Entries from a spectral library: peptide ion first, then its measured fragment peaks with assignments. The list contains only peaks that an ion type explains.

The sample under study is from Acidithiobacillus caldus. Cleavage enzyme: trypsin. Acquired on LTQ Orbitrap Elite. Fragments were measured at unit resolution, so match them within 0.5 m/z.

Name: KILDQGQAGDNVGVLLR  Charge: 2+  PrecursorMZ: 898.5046
#1 (401.3 23) (y3)
#2 (470.3 45) (b4)
#3 (557.3 40) (y5)
#4 (581.3 8) (b5-17)
#5 (598.4 8) (b5)
#6 (656.5 15) (y6)
#7 (770.5 93) (y7)
#8 (771.5 23) (y7 M+1)
#9 (783.5 17) (b7)
#10 (784.4 9) (b7 M+1)
#11 (834.4 8) (y16^2)
#12 (837.5 9) (b8-17)
#13 (854.5 20) (b8)
#14 (855.4 11) (b8 M+1)
#15 (868.5 12) (y8-17)
#16 (890.0 58) (prec-18^2)
#17 (942.6 85) (y9)
#18 (943.5 27) (y9 M+1)
#19 (1013.6 65) (y10)
#20 (1014.6 24) (y10 M+1)
#21 (1026.5 45) (b10)
#22 (1141.7 17) (y11)
#23 (1198.7 82) (y12)
#24 (1199.6 16) (y12 M+1)
#25 (1239.7 12) (b12)
#26 (1309.7 46) (y13-17)
#27 (1310.8 12) (y13-17 M+1)
#28 (1326.7 100) (y13)
#29 (1327.7 58) (y13 M+1)
#30 (1441.7 42) (y14)
#31 (1442.7 20) (y14 M+1)
#32 (1554.8 14) (y15)
#33 (1555.7 9) (y15 M+1)
#34 (1621.8 11) (b16)
Probability: 0.99